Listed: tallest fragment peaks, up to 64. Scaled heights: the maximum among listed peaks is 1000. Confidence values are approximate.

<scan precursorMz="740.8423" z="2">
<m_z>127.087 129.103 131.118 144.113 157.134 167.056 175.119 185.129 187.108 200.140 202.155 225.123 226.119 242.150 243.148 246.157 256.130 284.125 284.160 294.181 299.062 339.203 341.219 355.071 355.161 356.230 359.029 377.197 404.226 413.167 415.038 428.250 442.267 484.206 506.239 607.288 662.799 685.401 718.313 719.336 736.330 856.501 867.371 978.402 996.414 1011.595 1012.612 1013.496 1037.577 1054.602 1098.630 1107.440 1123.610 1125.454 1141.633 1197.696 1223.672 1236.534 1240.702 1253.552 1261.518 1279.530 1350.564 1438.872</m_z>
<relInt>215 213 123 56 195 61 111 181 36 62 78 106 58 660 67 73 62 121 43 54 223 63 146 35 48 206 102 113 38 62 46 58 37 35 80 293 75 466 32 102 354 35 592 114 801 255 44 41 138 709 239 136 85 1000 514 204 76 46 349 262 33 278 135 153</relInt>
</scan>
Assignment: IAK[Carbamyl]EEMETEMAR
Assignment confidence: probable, 85%
Calculated mass: 1479.6698 Da
Bonds covered: 10 of 11
Taxon: Enterobacter cloacae
Order not fixed by the main ion series: I1-A2
Fragment annotation: 157.134 a2 | 175.119 y1 | 185.129 b2 | 246.157 y2 | 339.203 b3-NH3 | 356.230 b3 | 377.197 y3 | 506.239 y4 | 607.288 y5 | 718.313 y6-H2O | 736.330 y6 | 867.371 y7 | 978.402 y8-H2O | 996.414 y8 | 1107.440 y9-H2O | 1125.454 y9 | 1279.530 y10-NH3 | 1350.564 y11-NH3

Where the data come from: The sample was prepared from Enterobacter cloacae. The proteins underwent trypsin digestion. Measured on Q Exactive Plus. Fragment m/z values are singly charged equivalents where a charge could be assigned, and as recorded otherwise.